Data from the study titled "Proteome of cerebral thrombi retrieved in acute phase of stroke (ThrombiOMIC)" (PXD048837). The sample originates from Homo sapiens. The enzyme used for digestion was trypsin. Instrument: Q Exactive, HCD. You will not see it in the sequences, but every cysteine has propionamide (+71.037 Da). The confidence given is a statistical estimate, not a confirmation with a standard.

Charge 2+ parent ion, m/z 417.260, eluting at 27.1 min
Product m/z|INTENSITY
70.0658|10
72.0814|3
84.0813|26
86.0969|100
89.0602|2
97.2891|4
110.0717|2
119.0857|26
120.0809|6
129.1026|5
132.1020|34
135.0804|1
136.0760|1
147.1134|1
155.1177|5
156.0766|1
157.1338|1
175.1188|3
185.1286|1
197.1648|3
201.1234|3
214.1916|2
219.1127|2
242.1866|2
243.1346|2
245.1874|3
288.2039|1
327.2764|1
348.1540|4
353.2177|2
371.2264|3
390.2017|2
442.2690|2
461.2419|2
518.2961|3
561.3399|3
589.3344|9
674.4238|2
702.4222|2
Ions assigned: 86.0969: Imm-L/I, 132.1020: y1, 84.0813: Imm-K-NH3, 589.3344: b5, 120.0809: Imm-F, 348.1540: internal EFA, 245.1874: y2, 561.3399: a5, 371.2264: b3, 518.2961: b4, 353.2177: b3-H2O, 461.2419: internal LEFA, 242.1866: b2, 674.4238: a6, 219.1127: internal FA, 214.1916: a2, 390.2017: internal LEF, 243.1346: internal LE, 702.4222: b6, 185.1286: internal AL, 157.1338: internal AL-CO
Leading candidate: KLEFALL
Assignment confidence: 95%
PTMs: none | Explained intensity: 73% | Bond coverage: 5 of 6 | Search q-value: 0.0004 | Protein: Ceruloplasmin (CP, P00450) | Location: 913-919 | Organism: Homo sapiens | Measured neutral mass: 832.505 Da | Residues the ladder does not order: K1-L2